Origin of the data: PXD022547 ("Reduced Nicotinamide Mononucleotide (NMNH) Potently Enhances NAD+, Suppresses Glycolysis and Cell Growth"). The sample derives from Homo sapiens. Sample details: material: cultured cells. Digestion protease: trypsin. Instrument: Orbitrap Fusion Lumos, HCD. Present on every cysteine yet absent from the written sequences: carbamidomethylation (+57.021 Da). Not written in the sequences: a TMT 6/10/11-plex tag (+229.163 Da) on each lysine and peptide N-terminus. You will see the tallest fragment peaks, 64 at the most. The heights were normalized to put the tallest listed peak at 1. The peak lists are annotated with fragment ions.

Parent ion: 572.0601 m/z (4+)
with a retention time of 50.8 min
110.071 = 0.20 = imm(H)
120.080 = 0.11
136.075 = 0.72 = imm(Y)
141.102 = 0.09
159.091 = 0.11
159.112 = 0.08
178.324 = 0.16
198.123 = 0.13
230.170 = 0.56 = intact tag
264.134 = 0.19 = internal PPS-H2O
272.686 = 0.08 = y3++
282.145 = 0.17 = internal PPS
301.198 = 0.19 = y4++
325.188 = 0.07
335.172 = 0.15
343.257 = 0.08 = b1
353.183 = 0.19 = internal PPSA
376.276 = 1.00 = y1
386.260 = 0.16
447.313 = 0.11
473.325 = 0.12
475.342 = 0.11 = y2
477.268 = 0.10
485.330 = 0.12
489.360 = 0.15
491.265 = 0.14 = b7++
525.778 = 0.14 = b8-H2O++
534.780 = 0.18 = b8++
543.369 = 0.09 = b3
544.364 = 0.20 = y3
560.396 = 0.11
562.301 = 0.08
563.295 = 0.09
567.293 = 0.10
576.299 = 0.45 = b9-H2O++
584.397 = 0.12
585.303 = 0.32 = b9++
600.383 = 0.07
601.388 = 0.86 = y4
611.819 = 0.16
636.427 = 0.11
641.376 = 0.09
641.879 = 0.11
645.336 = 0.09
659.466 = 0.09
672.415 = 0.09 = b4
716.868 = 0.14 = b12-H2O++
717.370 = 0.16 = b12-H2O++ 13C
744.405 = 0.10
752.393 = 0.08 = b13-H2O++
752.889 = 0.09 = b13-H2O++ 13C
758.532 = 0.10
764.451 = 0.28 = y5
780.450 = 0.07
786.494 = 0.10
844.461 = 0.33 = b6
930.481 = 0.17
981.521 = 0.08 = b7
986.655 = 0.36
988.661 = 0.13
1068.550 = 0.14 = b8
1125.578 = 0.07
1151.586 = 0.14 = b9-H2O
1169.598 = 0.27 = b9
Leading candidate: LSLEGDHSTPPSAYGS[-18.0106]VK
Estimated probability: 0.90
Modifications: dehydration on S16
Chemical formula: C96[13C]8H163N23[15N]2O32
Calculated monoisotopic mass: 2284.2105 Da
Precursor mass error: +0.3 ppm
Bond coverage: 12 of 17
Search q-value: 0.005
Observed mass: 2284.211 Da
Order not fixed by the main ion series: S2-L3, G5-D6, P10-A13